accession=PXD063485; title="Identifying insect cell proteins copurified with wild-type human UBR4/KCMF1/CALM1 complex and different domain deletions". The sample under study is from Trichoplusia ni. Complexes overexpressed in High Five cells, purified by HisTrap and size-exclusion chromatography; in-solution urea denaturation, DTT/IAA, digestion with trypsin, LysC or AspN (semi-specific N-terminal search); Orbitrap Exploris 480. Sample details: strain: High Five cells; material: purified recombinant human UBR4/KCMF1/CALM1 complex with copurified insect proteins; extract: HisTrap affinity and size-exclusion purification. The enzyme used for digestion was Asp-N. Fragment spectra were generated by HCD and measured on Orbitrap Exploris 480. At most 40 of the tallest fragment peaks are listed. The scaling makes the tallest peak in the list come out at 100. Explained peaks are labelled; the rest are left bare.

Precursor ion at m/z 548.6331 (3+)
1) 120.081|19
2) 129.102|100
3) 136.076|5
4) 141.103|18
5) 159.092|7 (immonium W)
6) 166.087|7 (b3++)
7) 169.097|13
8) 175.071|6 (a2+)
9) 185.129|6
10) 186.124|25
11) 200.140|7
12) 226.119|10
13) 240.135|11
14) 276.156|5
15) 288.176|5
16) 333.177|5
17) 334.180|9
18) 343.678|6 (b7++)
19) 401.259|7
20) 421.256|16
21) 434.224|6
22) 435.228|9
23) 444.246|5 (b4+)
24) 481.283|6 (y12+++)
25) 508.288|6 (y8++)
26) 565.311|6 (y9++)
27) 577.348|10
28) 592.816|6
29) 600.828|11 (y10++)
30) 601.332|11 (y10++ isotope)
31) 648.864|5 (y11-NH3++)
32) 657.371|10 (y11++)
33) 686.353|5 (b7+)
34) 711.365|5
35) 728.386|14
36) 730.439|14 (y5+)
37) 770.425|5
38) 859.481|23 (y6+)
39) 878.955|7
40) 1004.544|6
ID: DSKLANGVEWRQKL
Confidence: secure, 99%
Other possibilities: n/a
Modified residues: none
Error: -1.0 ppm
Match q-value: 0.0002
Protein's organism: Trichoplusia ni